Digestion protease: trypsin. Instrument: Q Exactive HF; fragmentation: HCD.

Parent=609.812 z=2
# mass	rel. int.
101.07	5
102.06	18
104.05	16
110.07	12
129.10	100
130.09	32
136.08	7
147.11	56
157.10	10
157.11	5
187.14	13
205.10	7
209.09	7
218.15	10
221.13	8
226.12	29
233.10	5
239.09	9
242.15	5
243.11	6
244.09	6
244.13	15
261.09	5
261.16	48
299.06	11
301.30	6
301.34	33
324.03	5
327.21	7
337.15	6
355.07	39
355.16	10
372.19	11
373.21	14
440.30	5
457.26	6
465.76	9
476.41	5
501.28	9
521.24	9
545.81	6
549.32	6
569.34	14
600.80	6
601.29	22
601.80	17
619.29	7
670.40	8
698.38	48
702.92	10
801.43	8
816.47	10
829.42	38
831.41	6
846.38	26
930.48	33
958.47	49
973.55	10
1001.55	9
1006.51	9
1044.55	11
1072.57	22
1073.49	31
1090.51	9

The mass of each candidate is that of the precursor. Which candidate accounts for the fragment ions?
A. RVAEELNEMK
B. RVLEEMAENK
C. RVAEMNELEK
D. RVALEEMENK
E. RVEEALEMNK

Answer: D
b and y ions with a match: 4 for A, 4 for B, 2 for C, 9 for D and 5 for E.

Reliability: 0.99
Annotated peaks: 102.06 (immonium E), 104.05 (immonium M), 129.10 (y1-H2O), 130.09 (y1-NH3), 147.11 (y1), 244.13 (y2-NH3), 261.16 (y2), 327.21 (b3), 372.19 (y3-H2O), 440.30 (b4), 521.24 (y4), 569.34 (b5), 600.80 (precursor-H2O 2+), 601.29 (precursor-NH3 2+), 698.38 (b6), 801.43 (a7), 829.42 (b7), 958.47 (b8)